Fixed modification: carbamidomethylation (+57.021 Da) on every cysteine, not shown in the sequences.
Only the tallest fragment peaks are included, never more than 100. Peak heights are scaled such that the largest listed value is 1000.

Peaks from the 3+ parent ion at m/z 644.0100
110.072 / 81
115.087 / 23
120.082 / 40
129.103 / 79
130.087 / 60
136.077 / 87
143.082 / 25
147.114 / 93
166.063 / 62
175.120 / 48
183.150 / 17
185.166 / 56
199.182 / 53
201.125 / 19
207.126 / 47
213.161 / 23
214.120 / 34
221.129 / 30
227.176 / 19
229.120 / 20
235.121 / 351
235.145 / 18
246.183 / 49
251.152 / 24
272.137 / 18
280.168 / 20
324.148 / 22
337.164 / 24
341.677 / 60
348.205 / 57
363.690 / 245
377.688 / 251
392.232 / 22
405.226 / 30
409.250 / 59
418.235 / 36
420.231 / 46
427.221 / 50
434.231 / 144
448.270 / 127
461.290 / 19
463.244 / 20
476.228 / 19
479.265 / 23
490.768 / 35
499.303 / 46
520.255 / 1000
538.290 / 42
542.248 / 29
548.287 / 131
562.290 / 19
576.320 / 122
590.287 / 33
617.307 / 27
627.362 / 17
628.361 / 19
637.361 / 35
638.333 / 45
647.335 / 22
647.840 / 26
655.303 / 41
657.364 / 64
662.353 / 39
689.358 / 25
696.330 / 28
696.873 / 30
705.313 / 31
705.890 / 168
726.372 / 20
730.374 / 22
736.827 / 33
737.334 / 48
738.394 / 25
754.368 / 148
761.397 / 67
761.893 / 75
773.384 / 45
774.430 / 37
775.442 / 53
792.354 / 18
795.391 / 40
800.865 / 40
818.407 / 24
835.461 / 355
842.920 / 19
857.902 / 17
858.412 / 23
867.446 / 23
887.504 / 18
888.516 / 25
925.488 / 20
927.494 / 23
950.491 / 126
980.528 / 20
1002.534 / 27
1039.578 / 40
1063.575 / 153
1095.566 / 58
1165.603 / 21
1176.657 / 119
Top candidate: TFRDPHLLDPTVEYVK
Certainty: high
PTMs: none
Calculated monoisotopic mass: 1928.9996 Da
Share of listed intensity explained: 72%
Protein match: Breast cancer anti-estrogen resistance protein 3 (BCAR3, O75815)
Residues: 104-119
Stretches of unproven order: T1-R3, P10-T11
Assignments:
110.072  H immonium
120.082  F immonium
129.103  y1-H2O
130.087  y1-NH3
136.077  Y immonium
147.114  y1
199.182  internal LL-CO
201.125  internal TV
207.126  internal PH-CO
221.129  a2
227.176  internal LL
229.120  internal LD
235.121  internal PH
246.183  y2
251.152  internal HL
272.137  internal RD
348.205  internal PHL
377.688  b6++
405.226  b3
409.250  y3
418.235  y7++
427.221  internal LDPT
434.231  b7++
461.290  internal PHLL
479.265  internal HLLD
490.768  b8++
520.255  b4
538.290  y4
548.287  b9++
576.320  internal PHLLD
590.287  internal PTVEY
617.307  b5
637.361  y5
638.333  parent-NH3+++
647.335  b11++
647.840  b11++ iso1
657.364  y11++
689.358  internal PTVEYV
696.873  b12++
705.890  y12++
726.372  a6
754.368  b6
761.397  b13++
761.893  b13++ iso1
835.461  y7
842.920  b14++
867.446  b7
950.491  y8
1063.575  y9
1095.566  b9
1176.657  y10

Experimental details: Sample organism: Homo sapiens. Fragmentation = HCD.